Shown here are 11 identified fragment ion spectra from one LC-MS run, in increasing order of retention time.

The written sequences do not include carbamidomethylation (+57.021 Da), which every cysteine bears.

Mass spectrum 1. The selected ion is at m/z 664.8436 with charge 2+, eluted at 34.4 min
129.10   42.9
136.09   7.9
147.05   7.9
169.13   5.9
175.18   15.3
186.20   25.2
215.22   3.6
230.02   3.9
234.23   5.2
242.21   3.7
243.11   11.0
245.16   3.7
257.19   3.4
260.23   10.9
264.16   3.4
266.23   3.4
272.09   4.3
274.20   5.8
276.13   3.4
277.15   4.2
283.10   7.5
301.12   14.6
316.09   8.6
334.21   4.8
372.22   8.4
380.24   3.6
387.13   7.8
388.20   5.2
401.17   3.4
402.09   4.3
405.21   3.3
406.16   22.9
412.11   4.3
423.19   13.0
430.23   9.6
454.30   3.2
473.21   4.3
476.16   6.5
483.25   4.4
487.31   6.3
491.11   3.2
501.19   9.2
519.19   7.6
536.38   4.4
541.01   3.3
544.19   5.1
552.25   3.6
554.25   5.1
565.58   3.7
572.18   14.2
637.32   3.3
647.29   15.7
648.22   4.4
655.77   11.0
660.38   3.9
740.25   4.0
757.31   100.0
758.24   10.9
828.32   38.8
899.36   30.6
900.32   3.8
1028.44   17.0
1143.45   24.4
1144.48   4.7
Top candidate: GKDEAAPALTAER (prob. 98%)
PTMs: none
Chemical formula: C55H93N17O21
Cleavages seen: 9 of 12
Observed mass: 1327.673 Da
Peaks accounted for: 169.13 is b2-NH3; 175.18 is y1; 186.20 is b2; 283.10 is b3-H2O; 301.12 is b3; 402.09 is a4; 412.11 is b4-H2O; 430.23 is b4; 473.21 is a5; 476.16 is y4; 483.25 is b5-H2O; 501.19 is b5; 544.19 is a6; 554.25 is b6-H2O; 655.77 is precursor-H2O^2+; 660.38 is y6; 740.25 is b8; 757.31 is y7; 758.24 is y7 iso1; 828.32 is y8; 899.36 is y9; 900.32 is y9 iso1; 1028.44 is y10; 1143.45 is y11; 1144.48 is y11 iso1

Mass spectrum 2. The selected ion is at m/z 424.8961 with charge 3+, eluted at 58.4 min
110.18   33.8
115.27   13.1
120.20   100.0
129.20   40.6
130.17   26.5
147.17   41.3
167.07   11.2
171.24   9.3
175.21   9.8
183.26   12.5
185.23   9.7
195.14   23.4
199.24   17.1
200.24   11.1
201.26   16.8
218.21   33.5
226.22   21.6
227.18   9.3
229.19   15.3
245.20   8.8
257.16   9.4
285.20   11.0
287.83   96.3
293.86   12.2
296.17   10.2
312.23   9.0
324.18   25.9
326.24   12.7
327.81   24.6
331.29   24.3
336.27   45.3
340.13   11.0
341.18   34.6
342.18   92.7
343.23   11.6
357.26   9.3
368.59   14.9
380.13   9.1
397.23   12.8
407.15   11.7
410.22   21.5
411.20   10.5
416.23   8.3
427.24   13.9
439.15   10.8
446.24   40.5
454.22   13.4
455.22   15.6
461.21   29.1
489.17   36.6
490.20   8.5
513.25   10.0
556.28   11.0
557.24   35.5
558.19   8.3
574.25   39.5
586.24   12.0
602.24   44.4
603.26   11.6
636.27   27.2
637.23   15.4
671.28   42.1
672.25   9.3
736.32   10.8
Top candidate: FGHFLPQDLAK (prob. 99%)
PTMs: none
Chemical formula: C61H89N15O15
Cleavages seen: 8 of 10
Observed mass: 1271.666 Da
Peaks accounted for: 110.18 is imm(H); 120.20 is imm(F); 147.17 is y1; 218.21 is y2; 245.20 is b4^2+; 287.83 is y5^2+; 331.29 is y3; 336.27 is y6^2+; 342.18 is b3; 446.24 is y4; 489.17 is b4; 490.20 is b4 iso1; 574.25 is y5; 602.24 is b5; 603.26 is b5 iso1; 671.28 is y6; 672.25 is y6 iso1

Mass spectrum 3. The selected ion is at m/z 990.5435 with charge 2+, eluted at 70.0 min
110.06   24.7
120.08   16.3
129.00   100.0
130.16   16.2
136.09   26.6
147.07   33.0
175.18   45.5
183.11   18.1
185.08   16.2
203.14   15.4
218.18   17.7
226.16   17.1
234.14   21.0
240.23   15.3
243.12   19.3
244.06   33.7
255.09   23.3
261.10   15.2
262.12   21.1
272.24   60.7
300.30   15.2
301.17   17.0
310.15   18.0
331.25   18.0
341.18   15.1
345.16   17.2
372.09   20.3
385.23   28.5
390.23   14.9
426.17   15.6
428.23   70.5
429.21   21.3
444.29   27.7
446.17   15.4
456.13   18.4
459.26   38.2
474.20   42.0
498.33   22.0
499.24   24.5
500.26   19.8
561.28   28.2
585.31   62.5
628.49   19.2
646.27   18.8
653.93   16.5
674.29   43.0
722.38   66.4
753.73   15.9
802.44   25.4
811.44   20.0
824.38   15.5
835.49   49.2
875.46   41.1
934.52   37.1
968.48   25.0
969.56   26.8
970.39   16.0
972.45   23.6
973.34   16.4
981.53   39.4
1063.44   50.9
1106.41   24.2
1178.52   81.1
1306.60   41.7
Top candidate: TEKDSLKDEVLHSLLPR (prob. 99%)
PTMs: none
Chemical formula: C86H146N24O29
Cleavages seen: 15 of 16
Observed mass: 1979.072 Da
Peaks accounted for: 110.06 is imm(H); 175.18 is y1; 203.14 is a2; 255.09 is y2-NH3; 272.24 is y2; 331.25 is a3; 341.18 is b3-H2O; 385.23 is y3; 446.17 is a4; 456.13 is b4-H2O; 474.20 is b4; 498.33 is y4; 561.28 is b5; 585.31 is y5; 646.27 is a6; 653.93 is y11^2+; 674.29 is b6; 722.38 is y6; 802.44 is b7; 811.44 is y14^2+; 835.49 is y7; 875.46 is y15^2+; 934.52 is y8; 981.53 is precursor-H2O^2+; 1063.44 is y9; 1178.52 is y10; 1306.60 is y11

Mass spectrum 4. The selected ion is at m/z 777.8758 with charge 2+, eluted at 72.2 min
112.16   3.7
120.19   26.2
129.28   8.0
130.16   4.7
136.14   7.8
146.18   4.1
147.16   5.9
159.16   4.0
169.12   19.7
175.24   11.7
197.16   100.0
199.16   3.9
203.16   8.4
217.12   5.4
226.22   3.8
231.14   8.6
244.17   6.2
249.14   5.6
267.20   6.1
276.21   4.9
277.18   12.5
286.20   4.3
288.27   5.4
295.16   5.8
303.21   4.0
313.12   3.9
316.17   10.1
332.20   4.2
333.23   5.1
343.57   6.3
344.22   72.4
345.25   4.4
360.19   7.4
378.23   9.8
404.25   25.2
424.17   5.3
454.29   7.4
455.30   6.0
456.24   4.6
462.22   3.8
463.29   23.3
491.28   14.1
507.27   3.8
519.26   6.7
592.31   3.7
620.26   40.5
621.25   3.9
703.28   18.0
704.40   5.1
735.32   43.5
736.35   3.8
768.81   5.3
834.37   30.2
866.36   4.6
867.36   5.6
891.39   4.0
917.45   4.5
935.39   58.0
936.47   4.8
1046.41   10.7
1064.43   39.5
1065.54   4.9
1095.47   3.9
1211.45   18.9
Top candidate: EITFEPNQTAYNK (prob. 90%)
PTMs: none
Chemical formula: C69H103N17O24
Cleavages seen: 5 of 12
Observed mass: 1553.737 Da
Peaks accounted for: 120.19 is imm(F); 136.14 is imm(Y); 147.16 is y1; 244.17 is y2-NH3; 316.17 is a3; 344.22 is b3; 424.17 is y3; 463.29 is a4; 491.28 is b4; 592.31 is a5; 620.26 is b5; 621.25 is b5 iso1; 768.81 is precursor-H2O^2+; 917.45 is y8-H2O; 935.39 is y8; 936.47 is y8 iso1; 1046.41 is y9-H2O; 1064.43 is y9; 1065.54 is y9 iso1; 1211.45 is y10

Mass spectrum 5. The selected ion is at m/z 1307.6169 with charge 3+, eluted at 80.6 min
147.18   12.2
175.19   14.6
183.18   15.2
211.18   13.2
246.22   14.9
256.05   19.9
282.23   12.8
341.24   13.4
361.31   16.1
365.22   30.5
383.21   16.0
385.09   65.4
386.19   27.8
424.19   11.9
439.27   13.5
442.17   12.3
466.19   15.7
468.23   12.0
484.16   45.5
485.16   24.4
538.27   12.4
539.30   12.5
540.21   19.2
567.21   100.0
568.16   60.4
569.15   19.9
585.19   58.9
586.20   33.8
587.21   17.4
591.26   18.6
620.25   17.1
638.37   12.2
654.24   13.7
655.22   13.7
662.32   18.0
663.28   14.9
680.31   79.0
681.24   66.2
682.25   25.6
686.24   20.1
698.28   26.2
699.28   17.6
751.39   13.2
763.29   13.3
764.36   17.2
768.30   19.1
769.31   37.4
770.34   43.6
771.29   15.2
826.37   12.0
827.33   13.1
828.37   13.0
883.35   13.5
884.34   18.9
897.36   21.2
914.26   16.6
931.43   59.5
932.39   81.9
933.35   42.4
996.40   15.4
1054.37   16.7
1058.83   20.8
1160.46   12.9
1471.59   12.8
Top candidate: TPGNATIDVNAPGTPLATLPGDATSYEDNAVENNTTYR (prob. 90%)
PTMs: none
Chemical formula: C166H258N46O64
Cleavages seen: 13 of 37
Observed mass: 3919.829 Da
Peaks accounted for: 175.19 is y1; 256.05 is b3; 385.09 is y6^2+; 424.19 is b5-NH3; 439.27 is y3; 540.21 is y4; 591.26 is y10^2+; 654.24 is y5; 655.22 is b7; 768.30 is y6; 770.34 is b8; 771.29 is b8 iso1; 897.36 is y7; 996.40 is y8; 1054.37 is b11; 1058.83 is y19^2+

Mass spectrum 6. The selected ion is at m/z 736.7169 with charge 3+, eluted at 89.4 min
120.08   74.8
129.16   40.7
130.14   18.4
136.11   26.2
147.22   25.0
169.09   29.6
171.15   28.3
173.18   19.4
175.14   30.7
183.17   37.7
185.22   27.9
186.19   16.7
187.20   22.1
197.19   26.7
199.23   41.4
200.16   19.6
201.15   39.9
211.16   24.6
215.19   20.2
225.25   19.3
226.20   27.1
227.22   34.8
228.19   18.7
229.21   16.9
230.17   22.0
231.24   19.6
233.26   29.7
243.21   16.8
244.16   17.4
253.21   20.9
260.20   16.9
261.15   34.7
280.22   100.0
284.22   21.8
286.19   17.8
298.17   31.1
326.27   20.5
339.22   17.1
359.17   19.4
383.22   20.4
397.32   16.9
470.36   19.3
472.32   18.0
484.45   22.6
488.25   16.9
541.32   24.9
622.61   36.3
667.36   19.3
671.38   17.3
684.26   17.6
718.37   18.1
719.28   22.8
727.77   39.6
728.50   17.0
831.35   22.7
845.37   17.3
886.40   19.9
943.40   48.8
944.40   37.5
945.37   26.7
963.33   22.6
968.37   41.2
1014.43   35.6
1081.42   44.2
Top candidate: DDEERPLILIAGGTGFSYVR (prob. 90%)
PTMs: none
Chemical formula: C98H154N26O32
Cleavages seen: 7 of 19
Observed mass: 2207.129 Da
Peaks accounted for: 120.08 is imm(F); 136.11 is imm(Y); 175.14 is y1; 472.32 is y9^2+; 541.32 is b9^2+; 671.38 is y5; 886.40 is y8; 943.40 is y9; 944.40 is y9 iso1; 968.37 is b8; 1014.43 is y10; 1081.42 is b9

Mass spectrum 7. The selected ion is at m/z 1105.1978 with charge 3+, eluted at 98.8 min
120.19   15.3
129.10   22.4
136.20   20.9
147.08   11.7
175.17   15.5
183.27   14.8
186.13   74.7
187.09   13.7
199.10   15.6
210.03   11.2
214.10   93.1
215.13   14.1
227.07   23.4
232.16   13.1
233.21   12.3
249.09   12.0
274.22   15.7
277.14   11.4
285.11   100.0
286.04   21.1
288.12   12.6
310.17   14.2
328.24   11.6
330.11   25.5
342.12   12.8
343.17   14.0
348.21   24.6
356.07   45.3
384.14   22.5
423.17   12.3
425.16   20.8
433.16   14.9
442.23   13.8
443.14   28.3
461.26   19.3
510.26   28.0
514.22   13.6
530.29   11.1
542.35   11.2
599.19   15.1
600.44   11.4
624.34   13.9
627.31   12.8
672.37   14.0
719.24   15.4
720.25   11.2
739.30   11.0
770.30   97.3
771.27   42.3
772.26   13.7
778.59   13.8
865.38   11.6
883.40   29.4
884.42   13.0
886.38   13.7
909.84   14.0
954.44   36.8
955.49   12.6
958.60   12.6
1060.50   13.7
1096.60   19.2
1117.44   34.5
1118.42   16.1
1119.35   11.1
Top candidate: NVAVFDTAFHQTM(ox)PEESYLYALPYSLYK (prob. 90%)
PTMs: oxidation on M13
Chemical formula: C155H221N33O46S
Cleavages seen: 11 of 27
Observed mass: 3312.572 Da
Peaks accounted for: 147.08 is y1; 186.13 is a2; 214.10 is b2; 285.11 is b3; 310.17 is y2; 384.14 is b4; 423.17 is y3; 442.23 is y7^2+; 510.26 is y4; 514.22 is b5-NH3; 770.30 is y6; 771.27 is y6 iso1; 865.38 is y7-H2O; 883.40 is y7; 884.42 is y7 iso1; 954.44 is y8; 955.49 is y8 iso1; 1117.44 is y9; 1118.42 is y9 iso1

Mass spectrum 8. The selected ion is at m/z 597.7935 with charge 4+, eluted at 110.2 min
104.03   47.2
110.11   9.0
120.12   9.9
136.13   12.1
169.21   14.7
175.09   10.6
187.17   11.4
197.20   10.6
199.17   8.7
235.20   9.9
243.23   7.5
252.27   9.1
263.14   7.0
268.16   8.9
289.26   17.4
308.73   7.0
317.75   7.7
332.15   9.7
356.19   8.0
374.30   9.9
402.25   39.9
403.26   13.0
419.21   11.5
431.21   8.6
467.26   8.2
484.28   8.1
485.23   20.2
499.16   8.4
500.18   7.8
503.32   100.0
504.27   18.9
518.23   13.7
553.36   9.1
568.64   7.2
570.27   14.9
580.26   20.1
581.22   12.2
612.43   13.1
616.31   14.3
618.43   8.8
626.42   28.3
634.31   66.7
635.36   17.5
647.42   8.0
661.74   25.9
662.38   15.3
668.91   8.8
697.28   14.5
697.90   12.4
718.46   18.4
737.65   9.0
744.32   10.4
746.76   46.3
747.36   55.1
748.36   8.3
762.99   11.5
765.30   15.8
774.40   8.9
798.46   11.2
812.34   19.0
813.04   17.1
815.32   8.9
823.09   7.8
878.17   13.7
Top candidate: VPAYSPEAVAEHAIGMMMTLNR (prob. 99%)
PTMs: none
Chemical formula: C103H166N28O31S3
Cleavages seen: 16 of 21
Observed mass: 2387.145 Da
Peaks accounted for: 104.03 is imm(M); 110.11 is imm(H); 136.13 is imm(Y); 169.21 is a2; 175.09 is y1; 197.20 is b2; 252.27 is y4^2+; 268.16 is b3; 289.26 is y2; 317.75 is y5^2+; 402.25 is y3; 403.26 is y3 iso1; 431.21 is b4; 485.23 is y4-H2O; 503.32 is y4; 504.27 is y4 iso1; 518.23 is b5; 616.31 is y5-H2O; 626.42 is b12^2+; 634.31 is y5; 635.36 is y5 iso1; 661.74 is b13^2+; 718.46 is b14^2+; 744.32 is b7; 746.76 is b15^2+; 765.30 is y6; 812.34 is b16^2+; 815.32 is b8; 823.09 is y15^2+; 878.17 is b17^2+

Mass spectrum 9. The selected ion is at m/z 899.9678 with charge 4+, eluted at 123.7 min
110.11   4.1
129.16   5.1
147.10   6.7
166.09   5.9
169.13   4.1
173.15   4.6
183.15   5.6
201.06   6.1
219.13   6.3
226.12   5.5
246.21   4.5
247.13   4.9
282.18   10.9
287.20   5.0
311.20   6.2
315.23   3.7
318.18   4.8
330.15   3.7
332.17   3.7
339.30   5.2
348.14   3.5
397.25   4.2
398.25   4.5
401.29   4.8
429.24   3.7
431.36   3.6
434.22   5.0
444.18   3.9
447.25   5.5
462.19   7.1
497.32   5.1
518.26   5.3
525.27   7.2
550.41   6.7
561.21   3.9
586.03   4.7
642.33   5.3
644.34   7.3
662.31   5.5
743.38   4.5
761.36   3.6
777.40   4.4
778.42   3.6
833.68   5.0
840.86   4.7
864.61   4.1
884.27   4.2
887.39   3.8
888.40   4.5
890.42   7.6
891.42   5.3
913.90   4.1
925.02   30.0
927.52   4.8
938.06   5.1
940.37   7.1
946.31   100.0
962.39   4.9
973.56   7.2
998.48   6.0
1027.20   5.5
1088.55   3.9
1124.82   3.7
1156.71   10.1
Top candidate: VTVM(ox)ASGVPAGLGEPVFDRLDADIAHALM(ox)SINAVK (prob. 98%)
PTMs: oxidation on M4 and oxidation on M29
Chemical formula: C157H258N42O50S2
Cleavages seen: 9 of 34
Observed mass: 3595.842 Da
Peaks accounted for: 110.11 is imm(H); 147.10 is y1; 173.15 is a2; 183.15 is b2-H2O; 201.06 is b2; 246.21 is y2; 282.18 is b3-H2O; 429.24 is b4-H2O; 431.36 is y4; 447.25 is b4; 518.26 is b5; 644.34 is b7-H2O; 662.31 is b7; 743.38 is b8-H2O; 927.52 is y17^2+; 946.31 is y27^3+; 1156.71 is y21^2+ or b13

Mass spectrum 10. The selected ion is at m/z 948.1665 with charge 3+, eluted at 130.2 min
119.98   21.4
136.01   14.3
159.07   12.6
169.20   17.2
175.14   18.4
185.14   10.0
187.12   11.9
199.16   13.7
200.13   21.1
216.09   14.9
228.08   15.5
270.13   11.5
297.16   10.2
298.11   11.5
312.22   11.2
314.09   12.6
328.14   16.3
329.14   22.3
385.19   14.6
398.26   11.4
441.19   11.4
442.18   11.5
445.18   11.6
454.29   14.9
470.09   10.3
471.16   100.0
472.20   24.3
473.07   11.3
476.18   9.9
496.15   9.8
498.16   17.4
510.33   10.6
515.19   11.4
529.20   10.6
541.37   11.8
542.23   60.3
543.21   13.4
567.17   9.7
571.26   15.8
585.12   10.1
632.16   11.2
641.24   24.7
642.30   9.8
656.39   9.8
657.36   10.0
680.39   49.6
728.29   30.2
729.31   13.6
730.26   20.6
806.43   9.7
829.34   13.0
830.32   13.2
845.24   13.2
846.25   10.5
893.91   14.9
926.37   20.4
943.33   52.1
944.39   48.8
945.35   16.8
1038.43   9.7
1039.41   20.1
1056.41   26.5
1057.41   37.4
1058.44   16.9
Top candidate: APTDLSLM(ox)VLGNMVTNLINTSVAPAQR (prob. 95%)
PTMs: oxidation on M8
Chemical formula: C121H208N34O40S2
Cleavages seen: 15 of 26
Observed mass: 2841.478 Da
Peaks accounted for: 175.14 is y1; 270.13 is b3; 471.16 is y4; 472.20 is y4 iso1; 498.16 is b5; 542.23 is y5; 543.21 is y5 iso1; 567.17 is b6-H2O; 585.12 is b6; 641.24 is y6; 642.30 is y6 iso1; 680.39 is b13^2+; 728.29 is y7; 729.31 is y7 iso1; 730.26 is b14^2+; 829.34 is y8; 845.24 is b8; 893.91 is b17^2+ or y17^2+; 926.37 is b9-H2O or y9-NH3; 943.33 is y9; 1038.43 is y10-H2O; 1039.41 is b10-H2O or y10-NH3; 1056.41 is y10; 1057.41 is b10; 1058.44 is b10 iso1

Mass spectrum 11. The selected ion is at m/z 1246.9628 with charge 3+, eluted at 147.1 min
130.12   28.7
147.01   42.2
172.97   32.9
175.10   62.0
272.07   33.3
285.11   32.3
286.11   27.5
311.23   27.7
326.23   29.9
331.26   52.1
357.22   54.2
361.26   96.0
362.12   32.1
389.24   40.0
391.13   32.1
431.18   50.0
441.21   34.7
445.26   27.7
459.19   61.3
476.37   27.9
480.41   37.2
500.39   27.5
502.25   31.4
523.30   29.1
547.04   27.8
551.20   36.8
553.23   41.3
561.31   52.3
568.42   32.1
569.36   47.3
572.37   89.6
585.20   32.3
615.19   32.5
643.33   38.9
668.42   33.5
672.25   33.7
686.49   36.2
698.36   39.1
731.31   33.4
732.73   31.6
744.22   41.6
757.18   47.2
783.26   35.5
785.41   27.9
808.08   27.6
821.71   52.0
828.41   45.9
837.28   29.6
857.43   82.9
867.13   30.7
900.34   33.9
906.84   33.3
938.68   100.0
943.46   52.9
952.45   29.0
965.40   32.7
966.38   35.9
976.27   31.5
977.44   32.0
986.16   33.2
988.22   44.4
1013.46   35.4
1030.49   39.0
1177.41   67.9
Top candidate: SLCAFGGLDAVTHALEAYVSVLASEFSDGQALQALK (prob. 90%)
PTMs: only the fixed ones
Chemical formula: C166H260N42O54S
Cleavages seen: 10 of 35
Observed mass: 3737.867 Da
Peaks accounted for: 147.01 is y1; 172.97 is a2; 331.26 is y3; 441.21 is y4-H2O; 459.19 is y4; 572.37 is y5; 643.33 is y6; 828.41 is y8; 857.43 is b17^2+; 943.46 is y9; 1013.46 is y19^2+; 1030.49 is y10; 1177.41 is y11

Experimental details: Organism: Salmonella phage SPN3US. The sample: material: cells; medium: M9CA medium with glucose. Peptides were produced with trypsin as the protease. Measurements were performed with Orbitrap Fusion Lumos as the instrument. Low-resolution MS/MS; allow 0.5 m/z on fragment masses.